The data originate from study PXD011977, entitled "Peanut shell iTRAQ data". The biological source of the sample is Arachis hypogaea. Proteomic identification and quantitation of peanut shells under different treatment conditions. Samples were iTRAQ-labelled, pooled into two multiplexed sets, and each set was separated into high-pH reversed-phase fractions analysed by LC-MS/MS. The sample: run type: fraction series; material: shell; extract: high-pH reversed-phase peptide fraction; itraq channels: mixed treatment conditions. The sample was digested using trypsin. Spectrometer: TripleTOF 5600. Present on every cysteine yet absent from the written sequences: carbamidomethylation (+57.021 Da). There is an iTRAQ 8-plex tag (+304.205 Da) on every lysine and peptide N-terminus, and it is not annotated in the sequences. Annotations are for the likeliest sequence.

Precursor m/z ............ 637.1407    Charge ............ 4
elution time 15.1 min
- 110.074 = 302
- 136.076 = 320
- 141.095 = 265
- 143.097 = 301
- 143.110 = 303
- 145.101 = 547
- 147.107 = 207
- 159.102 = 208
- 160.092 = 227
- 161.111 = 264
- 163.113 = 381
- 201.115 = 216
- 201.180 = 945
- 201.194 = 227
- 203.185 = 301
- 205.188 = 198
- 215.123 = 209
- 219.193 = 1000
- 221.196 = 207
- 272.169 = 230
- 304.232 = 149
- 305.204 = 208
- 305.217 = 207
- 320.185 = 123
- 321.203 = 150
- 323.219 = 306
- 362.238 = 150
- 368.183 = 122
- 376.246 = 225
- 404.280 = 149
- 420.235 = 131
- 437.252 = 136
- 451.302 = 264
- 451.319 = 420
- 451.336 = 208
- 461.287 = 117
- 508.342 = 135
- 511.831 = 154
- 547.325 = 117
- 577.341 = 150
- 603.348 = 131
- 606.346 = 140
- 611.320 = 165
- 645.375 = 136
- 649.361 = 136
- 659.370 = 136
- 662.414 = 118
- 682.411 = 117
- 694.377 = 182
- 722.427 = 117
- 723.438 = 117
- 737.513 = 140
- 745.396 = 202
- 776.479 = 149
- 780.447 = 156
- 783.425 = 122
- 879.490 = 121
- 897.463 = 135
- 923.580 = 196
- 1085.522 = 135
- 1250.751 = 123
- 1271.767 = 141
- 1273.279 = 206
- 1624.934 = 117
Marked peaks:
m/z 451.32: y1+
m/z 511.83: b3++
m/z 737.51: b1+
m/z 923.58: b2+
m/z 1250.75: b5+
Top hit: KWVVENQIGKK (probable, 90%)
Mods: only the fixed ones; Cleavages seen: 5 of 10